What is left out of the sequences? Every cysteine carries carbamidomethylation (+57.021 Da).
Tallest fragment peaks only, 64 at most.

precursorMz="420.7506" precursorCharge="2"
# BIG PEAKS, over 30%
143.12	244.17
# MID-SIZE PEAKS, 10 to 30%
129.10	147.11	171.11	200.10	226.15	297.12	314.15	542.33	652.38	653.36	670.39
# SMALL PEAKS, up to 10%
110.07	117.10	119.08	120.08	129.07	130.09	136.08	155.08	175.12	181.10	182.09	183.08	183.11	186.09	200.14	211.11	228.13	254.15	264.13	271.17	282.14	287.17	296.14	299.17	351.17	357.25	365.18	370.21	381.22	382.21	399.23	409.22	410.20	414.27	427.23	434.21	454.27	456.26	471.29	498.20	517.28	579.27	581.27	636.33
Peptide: AVQANIPK (0.99)
PTMs: none
Monoisotopic mass: 839.4865 Da
Intensity explained: 72%
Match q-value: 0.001
Protein match: 2-hydroxyacyl-CoA lyase (LOC118271809, A0A9R0ELX8)
Protein's organism: Spodoptera frugiperda
Order not shown by the fragments: A1-V2
Annotated peaks: 129.10 is y1-H2O | 130.09 is y1-NH3 | 143.12 is a2 | 147.11 is y1 | 171.11 is b2 | 186.09 is internal AN | 200.10 is internal QA | 200.14 is internal VQ-CO | 226.15 is y2-H2O | 228.13 is internal VQ | 244.17 is y2 | 271.17 is a3 | 282.14 is b3-NH3 | 299.17 is b3 | 314.15 is internal QAN | 357.25 is y3 | 370.21 is b4 | 427.23 is internal QANI | 454.27 is y4-NH3 | 471.29 is y4 | 542.33 is y5 | 653.36 is y6-NH3 | 670.39 is y6

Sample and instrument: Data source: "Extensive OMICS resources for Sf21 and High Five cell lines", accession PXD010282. The study covers Spodoptera frugiperda and Trichoplusia ni. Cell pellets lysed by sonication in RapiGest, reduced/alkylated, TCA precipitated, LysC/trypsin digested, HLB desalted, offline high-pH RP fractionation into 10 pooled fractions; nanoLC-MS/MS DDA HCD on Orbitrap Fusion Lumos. Recorded for this sample: strain: Sf21; material: cells; extract: tryptic peptides, high pH reversed-phase prefractionated; method: MaxQuant Andromeda peak list, HCD FTMS. Enzymatic digestion was performed using trypsin. The peak lists were processed by MaxQuant, which moves fragments of known charge to their 1+ m/z.